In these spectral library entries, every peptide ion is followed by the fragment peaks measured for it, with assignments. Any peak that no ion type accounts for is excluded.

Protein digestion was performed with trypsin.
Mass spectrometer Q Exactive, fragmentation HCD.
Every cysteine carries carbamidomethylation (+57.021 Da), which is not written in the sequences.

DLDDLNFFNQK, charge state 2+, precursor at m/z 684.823
101.072 7 Imm-Q
120.081 32 Imm-F
129.103 21 y1-H2O
130.087 11 y1-NH3
147.113 22 y1
201.124 100 a2
229.119 29 b2
275.172 5 y2
344.145 10 b3
372.189 6 y3-NH3
389.218 11 y3
459.172 10 b4
536.285 14 y4
780.366 9 y6-NH3
797.399 17 y6
910.480 8 y7
1025.503 9 y8
1140.534 17 y9
Estimated probability: 99%

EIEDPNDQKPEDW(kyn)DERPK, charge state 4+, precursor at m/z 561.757
101.072 3 Imm-Q
102.056 37 a1
129.103 20 y1-H2O
147.113 3 y1
184.109 3 PN-CO internal
212.104 17 PN internal
215.140 49 a2
217.082 9 ED-CO internal
225.124 25 b2-H2O
227.067 22 ED-H2O internal
230.077 6 ND internal
243.135 8 b2
244.166 6 y2
245.077 17 ED internal
265.159 8 y4 2+
327.130 15 DPN internal
354.168 8 b3-H2O
400.267 7 y3
409.196 3 y6-NH3 2+
455.191 8 PNDQ internal
529.311 26 y4
575.262 3 b10-NH3 2+
586.609 100 y14 3+
588.272 37 y9 2+
624.952 6 y15 3+
644.338 24 y5
652.315 12 y10 2+
707.340 3 y11-H2O 2+
707.837 9 y11-NH3 2+
716.349 6 y11 2+
773.861 14 y12 2+
774.365 15 y12 2+ isotope
822.370 9 y13-NH3 2+
830.883 26 y13 2+
834.409 12 y6
870.892 7 y14-NH3 2+
879.412 14 y14 2+
949.444 7 y7
1175.538 29 y9
Estimated probability: 90%